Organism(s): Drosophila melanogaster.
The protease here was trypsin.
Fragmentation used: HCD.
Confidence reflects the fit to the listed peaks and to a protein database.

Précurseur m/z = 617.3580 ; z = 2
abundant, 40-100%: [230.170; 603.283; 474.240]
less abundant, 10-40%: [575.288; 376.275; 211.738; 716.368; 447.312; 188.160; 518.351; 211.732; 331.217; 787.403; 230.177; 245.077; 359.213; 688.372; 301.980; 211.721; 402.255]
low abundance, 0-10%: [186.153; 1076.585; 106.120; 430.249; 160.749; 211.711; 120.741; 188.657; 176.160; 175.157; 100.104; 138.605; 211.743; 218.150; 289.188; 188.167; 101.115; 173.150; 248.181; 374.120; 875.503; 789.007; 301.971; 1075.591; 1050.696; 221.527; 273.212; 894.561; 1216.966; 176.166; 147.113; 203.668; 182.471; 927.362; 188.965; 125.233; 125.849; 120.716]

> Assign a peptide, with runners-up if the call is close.
1. [+229.1629]-EDEIAAK[+229.1629] - 0.99

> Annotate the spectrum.
y1 376.275, y2 447.312, y3 518.351, y6 875.503, b1 359.213, b2 474.240, b3 603.283, b4 716.368, b5 787.403, a1 331.217, a3 575.288, a4 688.372, internal DE 245.077, whole tag 230.170

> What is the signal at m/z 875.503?
m/z 875.503 corresponds to y6, i.e. the last 6 residues (DEIAAK), charge 1+.